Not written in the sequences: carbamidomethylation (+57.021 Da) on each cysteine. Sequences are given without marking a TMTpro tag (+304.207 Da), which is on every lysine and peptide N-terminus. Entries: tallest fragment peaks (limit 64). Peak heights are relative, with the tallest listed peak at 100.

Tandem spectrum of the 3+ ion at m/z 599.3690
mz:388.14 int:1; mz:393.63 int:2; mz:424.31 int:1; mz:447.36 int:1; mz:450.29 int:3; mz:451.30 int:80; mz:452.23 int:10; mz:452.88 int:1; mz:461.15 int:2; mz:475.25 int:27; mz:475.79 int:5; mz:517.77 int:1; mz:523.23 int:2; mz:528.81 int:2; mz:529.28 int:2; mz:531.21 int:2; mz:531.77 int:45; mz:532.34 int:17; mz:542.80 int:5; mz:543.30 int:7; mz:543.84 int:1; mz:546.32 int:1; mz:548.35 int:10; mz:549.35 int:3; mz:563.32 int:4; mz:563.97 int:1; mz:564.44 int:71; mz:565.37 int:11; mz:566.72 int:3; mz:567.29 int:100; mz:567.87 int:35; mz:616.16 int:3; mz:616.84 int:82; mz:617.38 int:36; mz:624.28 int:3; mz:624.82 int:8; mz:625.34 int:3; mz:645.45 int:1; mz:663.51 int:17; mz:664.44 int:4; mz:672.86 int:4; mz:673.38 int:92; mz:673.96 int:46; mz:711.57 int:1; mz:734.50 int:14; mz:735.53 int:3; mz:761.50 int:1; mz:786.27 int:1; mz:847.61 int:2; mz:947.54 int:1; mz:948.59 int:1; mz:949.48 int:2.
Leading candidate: AAPQNYLAVIK - 0.99
Mods: only the fixed ones
Monoisotopic mass: 1795.0853 Da
Protein's organism: Streptomyces formicae
Order not shown by the fragments: A1-Y6
Assignments:
m/z 451.30: y1
m/z 564.44: y2
m/z 663.51: y3
m/z 734.50: y4
m/z 847.61: y5
m/z 949.48: b6
m/z 475.25: b6(2+)
m/z 531.77: b7(2+)
m/z 567.29: b8(2+)
m/z 616.84: b9(2+)
m/z 673.38: b10(2+)
m/z 452.23: y1 iso1
m/z 565.37: y2 iso1
m/z 735.53: y4 iso1

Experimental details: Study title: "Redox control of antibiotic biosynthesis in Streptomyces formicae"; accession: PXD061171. Species of origin: Streptomyces formicae. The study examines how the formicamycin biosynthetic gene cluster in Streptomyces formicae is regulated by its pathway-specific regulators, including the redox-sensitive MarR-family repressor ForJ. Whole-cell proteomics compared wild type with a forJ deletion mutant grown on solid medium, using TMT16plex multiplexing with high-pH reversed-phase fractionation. Sample details: material: whole-cell biomass; medium: SFM agar; time: 5 days growth. Digest: trypsin. Instrument: Orbitrap Eclipse, CID. Fragments were measured at unit resolution, so match them within 0.5 m/z.